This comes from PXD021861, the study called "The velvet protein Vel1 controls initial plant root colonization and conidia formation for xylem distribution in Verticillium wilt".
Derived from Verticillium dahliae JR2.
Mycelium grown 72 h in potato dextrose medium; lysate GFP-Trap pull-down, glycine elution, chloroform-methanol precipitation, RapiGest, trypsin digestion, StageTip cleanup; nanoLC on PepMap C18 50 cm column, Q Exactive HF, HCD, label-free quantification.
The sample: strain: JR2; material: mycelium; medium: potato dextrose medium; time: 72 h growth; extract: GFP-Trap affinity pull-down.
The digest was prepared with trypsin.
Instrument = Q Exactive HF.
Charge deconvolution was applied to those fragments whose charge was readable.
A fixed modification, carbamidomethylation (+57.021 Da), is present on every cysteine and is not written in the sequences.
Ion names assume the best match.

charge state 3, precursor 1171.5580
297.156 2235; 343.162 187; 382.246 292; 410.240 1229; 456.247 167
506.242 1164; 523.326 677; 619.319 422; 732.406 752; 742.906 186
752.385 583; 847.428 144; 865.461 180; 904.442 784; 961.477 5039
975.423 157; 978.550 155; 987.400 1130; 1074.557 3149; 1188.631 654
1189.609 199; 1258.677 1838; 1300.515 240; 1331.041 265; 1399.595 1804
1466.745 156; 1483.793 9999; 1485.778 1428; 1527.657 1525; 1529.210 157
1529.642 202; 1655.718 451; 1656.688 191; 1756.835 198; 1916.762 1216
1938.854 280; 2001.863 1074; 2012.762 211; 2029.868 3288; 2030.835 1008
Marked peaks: 297.16 = internal PQA, 343.16 = internal LGGD, 410.24 = internal IPQA, 506.24 = y4, 523.33 = internal PQALL, 619.32 = y5, 732.41 = y6, 847.43 = y7, 904.44 = y8, 961.48 = y9, 987.40 = b9, 1074.56 = y10, 1258.68 = y12, 1300.52 = b12, 1399.60 = b13, 1466.75 = y14-NH3, 1483.79 = y14, 1527.66 = b14, 1655.72 = b15, 1756.84 = parent++, 1916.76 = b17, 2001.86 = a18, 2029.87 = b18
Peptide candidates:
* AIGDCGFEHPSEVQQTCIPQALLGGDIICQAK, probability 90%
Mods: only the fixed ones | Elemental formula: C149H238N42O50S3 | Calculated monoisotopic mass: 3511.6534 Da | Error: -0.4 ppm | Bonds covered: 15 of 31 | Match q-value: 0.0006 | Source protein: ATP-dependent RNA helicase SUB2 (BJF96_g3778, A0AA44WL24) | Location: 68-99 | Measured neutral mass: 3511.652 Da